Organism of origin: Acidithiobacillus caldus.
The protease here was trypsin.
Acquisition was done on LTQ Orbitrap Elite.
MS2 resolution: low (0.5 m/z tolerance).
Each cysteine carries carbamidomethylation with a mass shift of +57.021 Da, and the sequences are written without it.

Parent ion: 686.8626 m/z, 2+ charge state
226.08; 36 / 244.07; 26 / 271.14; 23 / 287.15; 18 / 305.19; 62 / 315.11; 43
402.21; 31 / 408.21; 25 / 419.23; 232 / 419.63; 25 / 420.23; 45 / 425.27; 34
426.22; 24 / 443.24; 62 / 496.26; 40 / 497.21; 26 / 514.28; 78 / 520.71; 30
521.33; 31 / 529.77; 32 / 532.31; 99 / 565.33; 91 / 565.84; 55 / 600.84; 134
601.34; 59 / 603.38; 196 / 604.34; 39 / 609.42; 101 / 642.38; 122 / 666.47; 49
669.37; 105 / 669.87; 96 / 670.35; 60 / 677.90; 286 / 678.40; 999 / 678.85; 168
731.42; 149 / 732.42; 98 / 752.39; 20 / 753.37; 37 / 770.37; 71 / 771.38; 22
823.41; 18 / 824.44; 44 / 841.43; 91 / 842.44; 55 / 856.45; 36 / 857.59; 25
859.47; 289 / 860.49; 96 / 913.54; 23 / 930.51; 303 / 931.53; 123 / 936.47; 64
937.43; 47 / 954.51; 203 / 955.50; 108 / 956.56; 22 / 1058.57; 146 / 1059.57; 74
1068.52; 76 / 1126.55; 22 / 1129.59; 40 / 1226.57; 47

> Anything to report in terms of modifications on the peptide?
No.

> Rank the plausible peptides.
* ATAAQAQQAINSAK, very high, 99%

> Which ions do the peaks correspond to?
930.51 → y9
859.47 → y8
677.90 → precursor-H2O²⁺
419.23 → y4
954.51 → b10
603.38 → y6
731.42 → y7
1058.57 → y10
600.84 → y12²⁺
931.53 → y9 M+1
642.38 → b7
955.50 → b10 M+1
532.31 → y5
860.49 → y8 M+1
841.43 → b9
565.33 → y11²⁺
1068.52 → b11
1059.57 → y10 M+1
770.37 → b8
936.47 → b10-H2O
443.24 → b5
305.19 → y3
1226.57 → b13
824.44 → b9-NH3
315.11 → b4
1129.59 → y11
496.26 → b6-H2O
604.34 → y6 M+1
753.37 → b8-NH3
226.08 → b3-H2O
425.27 → b5-H2O
529.77 → y10²⁺
402.21 → y4-NH3
244.07 → b3
913.54 → y9-NH3
771.38 → b8 M+1
752.39 → b8-H2O
823.41 → b9-H2O

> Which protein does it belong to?
SoxXA-binding protein SoxK (BAE27_08815, A0A1E7YM48), residues 23 to 36.

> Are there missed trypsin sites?
Zero missed sites.

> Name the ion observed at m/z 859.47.
The peak at m/z 859.47 is assigned to y8, which represents the last 8 residues (QQAINSAK), charge 1+.

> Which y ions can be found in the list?
y3, y4, y5, y6, y7, y8, y9, y10, y11 and y12.